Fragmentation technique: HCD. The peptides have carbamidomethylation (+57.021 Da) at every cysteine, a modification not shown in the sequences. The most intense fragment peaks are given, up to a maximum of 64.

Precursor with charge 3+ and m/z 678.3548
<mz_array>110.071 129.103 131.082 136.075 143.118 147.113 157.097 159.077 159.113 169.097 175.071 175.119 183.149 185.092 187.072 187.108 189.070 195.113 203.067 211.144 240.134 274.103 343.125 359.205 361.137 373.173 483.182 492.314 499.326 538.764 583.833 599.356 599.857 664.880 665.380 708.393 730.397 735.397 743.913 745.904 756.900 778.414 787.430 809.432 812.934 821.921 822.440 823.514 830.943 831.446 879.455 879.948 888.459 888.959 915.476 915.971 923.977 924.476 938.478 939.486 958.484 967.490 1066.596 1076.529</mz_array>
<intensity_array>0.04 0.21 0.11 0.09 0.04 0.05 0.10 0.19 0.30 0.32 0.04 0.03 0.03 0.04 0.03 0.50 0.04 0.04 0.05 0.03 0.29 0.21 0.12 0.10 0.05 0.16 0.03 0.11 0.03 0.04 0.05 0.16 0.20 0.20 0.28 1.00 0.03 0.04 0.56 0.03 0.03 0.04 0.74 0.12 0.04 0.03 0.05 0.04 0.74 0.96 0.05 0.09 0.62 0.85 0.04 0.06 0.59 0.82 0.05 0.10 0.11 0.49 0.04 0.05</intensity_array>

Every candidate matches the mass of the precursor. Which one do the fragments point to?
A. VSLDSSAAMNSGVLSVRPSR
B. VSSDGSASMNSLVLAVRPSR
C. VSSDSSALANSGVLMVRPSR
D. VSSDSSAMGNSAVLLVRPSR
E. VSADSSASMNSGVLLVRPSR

E, i.e. VSADSSASMNSGVLLVRPSR. Matching the b and y ions to the spectrum gives 5 for A, 5 for B, 5 for C, 5 for D and 13 for E.

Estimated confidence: 0.99
Assigned peaks:
* 129.103 = GV-CO internal
* 131.082 = SA-CO internal
* 157.097 = GV internal
* 159.077 = SA internal
* 159.113 = a2
* 169.097 = b2-H2O
* 175.071 = SS internal
* 175.119 = y1
* 185.092 = PS internal
* 187.072 = AD internal
* 187.108 = b2
* 203.067 = DS internal
* 240.134 = b3-H2O
* 274.103 = SAD internal
* 359.205 = y3
* 361.137 = SADS internal
* 373.173 = b4
* 599.356 = y11^2
* 599.857 = y11^2 13C
* 664.880 = y12^2
* 665.380 = y12^2 13C
* 708.393 = y13^2
* 735.397 = y14-NH3^2
* 743.913 = y14^2
* 787.430 = y15^2
* 822.440 = y16-NH3^2
* 823.514 = y7-NH3
* 830.943 = y16^2
* 831.446 = y16^2 13C
* 879.455 = y17-H2O^2
* 879.948 = y17-NH3^2
* 888.459 = y17^2
* 888.959 = y17^2 13C
* 923.977 = y18^2
* 924.476 = y18^2 13C
* 958.484 = y19-H2O^2
* 967.490 = y19^2